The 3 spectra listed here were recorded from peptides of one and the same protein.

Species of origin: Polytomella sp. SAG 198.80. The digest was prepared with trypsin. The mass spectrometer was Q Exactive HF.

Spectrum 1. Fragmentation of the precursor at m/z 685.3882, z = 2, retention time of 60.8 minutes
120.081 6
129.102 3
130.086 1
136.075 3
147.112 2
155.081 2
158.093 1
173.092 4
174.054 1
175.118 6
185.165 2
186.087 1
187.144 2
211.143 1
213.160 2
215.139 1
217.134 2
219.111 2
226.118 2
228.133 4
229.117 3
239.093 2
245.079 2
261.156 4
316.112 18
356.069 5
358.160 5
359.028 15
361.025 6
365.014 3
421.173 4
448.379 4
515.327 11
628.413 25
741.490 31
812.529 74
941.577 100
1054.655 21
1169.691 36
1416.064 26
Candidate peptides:
* AEDLEALINILR | 99%
Assigned peaks: 158.093 y1-NH3; 173.092 a2; 175.118 y1; 228.133 IN internal; 229.117 DL internal; 316.112 b3; 358.160 EDL internal; 515.327 y4; 628.413 y5; 741.490 y6; 812.529 y7; 941.577 y8; 1054.655 y9; 1169.691 y10

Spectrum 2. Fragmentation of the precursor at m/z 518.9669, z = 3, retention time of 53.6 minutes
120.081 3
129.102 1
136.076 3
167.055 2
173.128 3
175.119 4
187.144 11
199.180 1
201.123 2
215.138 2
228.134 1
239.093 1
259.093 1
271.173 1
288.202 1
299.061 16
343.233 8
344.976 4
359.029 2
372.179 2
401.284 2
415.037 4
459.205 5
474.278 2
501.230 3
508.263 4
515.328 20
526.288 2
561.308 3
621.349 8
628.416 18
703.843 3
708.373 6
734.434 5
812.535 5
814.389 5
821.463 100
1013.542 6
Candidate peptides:
* GKAEDLEALINILR | 99%
Assigned peaks: 120.081 b3-H2O++; 175.119 y1; 271.173 y2-NH3; 288.202 y2; 372.179 b7++; 401.284 y3; 501.230 b5; 515.328 y4; 628.416 y5; 812.535 y7; 814.389 b8

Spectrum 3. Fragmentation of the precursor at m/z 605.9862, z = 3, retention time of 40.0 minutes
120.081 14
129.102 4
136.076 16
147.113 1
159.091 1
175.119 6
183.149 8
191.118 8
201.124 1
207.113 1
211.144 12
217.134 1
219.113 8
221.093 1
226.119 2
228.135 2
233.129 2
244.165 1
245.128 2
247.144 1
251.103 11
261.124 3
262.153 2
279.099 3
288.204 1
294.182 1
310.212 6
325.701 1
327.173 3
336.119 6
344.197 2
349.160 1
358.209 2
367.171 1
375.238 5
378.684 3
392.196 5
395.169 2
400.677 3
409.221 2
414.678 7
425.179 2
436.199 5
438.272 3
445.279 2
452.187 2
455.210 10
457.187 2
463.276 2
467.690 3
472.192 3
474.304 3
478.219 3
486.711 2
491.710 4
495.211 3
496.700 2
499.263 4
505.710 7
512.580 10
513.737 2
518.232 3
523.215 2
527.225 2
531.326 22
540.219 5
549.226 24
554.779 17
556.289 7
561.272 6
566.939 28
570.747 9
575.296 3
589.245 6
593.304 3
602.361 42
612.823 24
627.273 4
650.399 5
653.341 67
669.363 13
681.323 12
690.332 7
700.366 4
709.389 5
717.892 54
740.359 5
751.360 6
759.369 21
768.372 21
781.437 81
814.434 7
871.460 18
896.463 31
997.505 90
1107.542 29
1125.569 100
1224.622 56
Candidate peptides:
* FAYPLVQTDKPFFSR | 99%
Assigned peaks: 120.081 imm F; 136.076 imm Y; 175.119 y1; 183.149 PL-CO internal; 191.118 a2; 211.144 PL internal; 219.113 b2; 228.135 VQ internal; 233.129 YP-CO internal; 245.128 y2-NH3; 261.124 YP internal; 262.153 y2; 310.212 PLV internal; 327.173 y5++; 392.196 y3-NH3; 409.221 y3; 438.272 PLVQ internal; 499.263 y8++; 554.779 y9-NH3++; 556.289 y4; 612.823 y10++; 653.341 y5; 669.363 y11++; 717.892 y12++; 781.437 y6; 896.463 y7; 997.505 y8; 1125.569 y9

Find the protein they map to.
AMP-dependent synthetase/ligase domain-containing protein (PPAR00522_LOCUS22549, A0A7S0VR33, Polytomella parva).

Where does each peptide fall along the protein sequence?
GKAEDLEALINILR (12-25), AEDLEALINILR (14-25), FAYPLVQTDKPFFSR (116-130).

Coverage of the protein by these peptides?
Sequence coverage: 29/506 residues, 6%.